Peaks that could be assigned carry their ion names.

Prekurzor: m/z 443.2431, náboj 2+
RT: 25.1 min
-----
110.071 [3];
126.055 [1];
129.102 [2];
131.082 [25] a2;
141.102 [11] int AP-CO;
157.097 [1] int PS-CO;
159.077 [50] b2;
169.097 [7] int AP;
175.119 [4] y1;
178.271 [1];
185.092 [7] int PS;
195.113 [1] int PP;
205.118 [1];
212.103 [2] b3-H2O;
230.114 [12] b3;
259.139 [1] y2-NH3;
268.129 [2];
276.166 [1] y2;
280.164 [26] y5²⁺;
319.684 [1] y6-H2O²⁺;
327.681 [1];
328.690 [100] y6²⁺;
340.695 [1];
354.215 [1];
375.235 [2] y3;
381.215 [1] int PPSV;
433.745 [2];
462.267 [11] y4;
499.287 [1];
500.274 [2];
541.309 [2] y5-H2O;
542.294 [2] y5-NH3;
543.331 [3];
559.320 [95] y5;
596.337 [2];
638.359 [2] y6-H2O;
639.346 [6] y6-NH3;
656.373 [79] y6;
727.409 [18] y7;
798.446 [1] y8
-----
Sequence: SAAPPSVTR
How sure: very high, 99%
Modified residues: none
Elemental formula: C37H64N12O13
Calculated mass: 884.4716 Da
Mass error: +0.1 ppm
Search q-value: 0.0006
From protein: Sex comb on midleg-like protein 1 (SCML1, Q9UN30)
Protein positions: 229-237
Taxon: Homo sapiens
Observed mass: 884.472 Da
Order not shown by the fragments: none

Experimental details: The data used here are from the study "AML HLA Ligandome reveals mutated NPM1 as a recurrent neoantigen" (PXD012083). Source organism: Homo sapiens. Conditions of this sample: clinical group: acute myeloid leukemia; extract: HLA-bound peptides (immunoprecipitation). Protease treatment was omitted before the peptides were measured. Note that fragmentation was by HCD.